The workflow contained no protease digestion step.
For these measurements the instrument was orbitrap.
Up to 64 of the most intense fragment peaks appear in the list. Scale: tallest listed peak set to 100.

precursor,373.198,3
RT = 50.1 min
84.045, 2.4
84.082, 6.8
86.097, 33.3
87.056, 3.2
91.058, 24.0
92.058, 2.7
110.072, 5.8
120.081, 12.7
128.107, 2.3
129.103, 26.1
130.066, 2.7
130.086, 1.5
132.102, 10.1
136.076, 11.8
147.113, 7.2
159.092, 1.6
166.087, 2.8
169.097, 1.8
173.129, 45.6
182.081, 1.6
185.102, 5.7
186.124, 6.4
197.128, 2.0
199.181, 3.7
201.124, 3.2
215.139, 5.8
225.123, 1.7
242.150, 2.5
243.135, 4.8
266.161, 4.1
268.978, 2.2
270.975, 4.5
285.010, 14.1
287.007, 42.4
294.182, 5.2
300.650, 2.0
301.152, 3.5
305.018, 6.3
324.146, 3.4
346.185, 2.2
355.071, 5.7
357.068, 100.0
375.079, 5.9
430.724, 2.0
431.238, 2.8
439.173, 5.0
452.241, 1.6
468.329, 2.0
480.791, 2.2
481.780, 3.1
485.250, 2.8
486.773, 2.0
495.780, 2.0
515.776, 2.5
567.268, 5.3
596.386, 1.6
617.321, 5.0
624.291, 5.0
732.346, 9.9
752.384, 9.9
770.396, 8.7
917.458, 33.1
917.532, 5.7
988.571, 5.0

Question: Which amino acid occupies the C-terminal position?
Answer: Phenylalanine, symbol F.

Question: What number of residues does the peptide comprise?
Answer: It contains 9 residues.

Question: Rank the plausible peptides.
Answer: SLGKDWHKF
Estimated probability: 0.99
Alternatives: none found

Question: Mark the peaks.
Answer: a2 173.129 | L/I immonium 86.097 | y7 917.458 | F immonium 120.081 | y5 732.346 | K-NH3 immonium 84.082 | H immonium 110.072 | internal-KDWH 567.268 | y2 294.182 | y4 617.321 | internal-DWH 439.173 | internal-GKD 301.152 | b2 201.124 | y1 166.087 | y3 431.238 | y8^2+ 515.776 | y4-NH3^2+ 300.650 | y6^2+ 430.724 | internal-WHK 452.241 | W immonium 159.092

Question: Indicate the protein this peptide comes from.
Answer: Cysteine-rich protein 2 (CRIP2, P52943), residues 20 to 28.

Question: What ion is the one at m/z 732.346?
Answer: The m/z 732.346 peak is y5, meaning the last 5 residues (DWHKF), charge 1+.

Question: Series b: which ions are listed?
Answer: b2.